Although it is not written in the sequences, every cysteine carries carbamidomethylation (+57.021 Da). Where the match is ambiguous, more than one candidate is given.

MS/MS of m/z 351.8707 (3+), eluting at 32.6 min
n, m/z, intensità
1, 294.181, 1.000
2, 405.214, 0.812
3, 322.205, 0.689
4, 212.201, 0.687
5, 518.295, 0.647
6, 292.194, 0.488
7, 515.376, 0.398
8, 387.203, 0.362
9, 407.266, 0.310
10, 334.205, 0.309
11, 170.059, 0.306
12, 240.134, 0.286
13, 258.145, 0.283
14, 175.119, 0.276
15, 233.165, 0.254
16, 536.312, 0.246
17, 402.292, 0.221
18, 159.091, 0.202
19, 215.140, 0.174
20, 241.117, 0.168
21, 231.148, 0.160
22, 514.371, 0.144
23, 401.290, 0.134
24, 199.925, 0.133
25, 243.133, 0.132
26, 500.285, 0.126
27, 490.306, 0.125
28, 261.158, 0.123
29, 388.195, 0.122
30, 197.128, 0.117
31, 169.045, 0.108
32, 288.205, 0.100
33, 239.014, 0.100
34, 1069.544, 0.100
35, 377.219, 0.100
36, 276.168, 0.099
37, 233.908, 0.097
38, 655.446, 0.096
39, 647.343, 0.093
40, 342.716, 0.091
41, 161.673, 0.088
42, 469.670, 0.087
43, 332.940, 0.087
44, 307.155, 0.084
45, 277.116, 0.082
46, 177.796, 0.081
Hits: {"KEFIEIFK": 0.70, "KEFLEIFK": 0.30}
These differ only by I and L, which have the same mass.
Precursor neutral mass: 1052.590 Da
Peak annotations (best match): 215.140 (int. IE-CO), 233.165 (int. FI-CO), 240.134 (b2-H2O), 241.117 (b2-NH3), 243.133 (int. IE), 258.145 (b2), 261.158 (int. FI), 276.168 (y2-H2O), 277.116 (int. EF), 294.181 (y2), 377.219 (a3), 387.203 (b3-H2O), 405.214 (b3), 407.266 (y3), 490.306 (a4), 500.285 (b4-H2O), 518.295 (b4), 536.312 (y4), 647.343 (b5)

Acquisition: Sample species: Nicotiana benthamiana. The sample: material: leaf; treatment: biotin labelling; time: 30 min; extract: streptavidin enrichment of biotinylated proteins. Cleavage enzyme: trypsin. Setup: Q Exactive, HCD.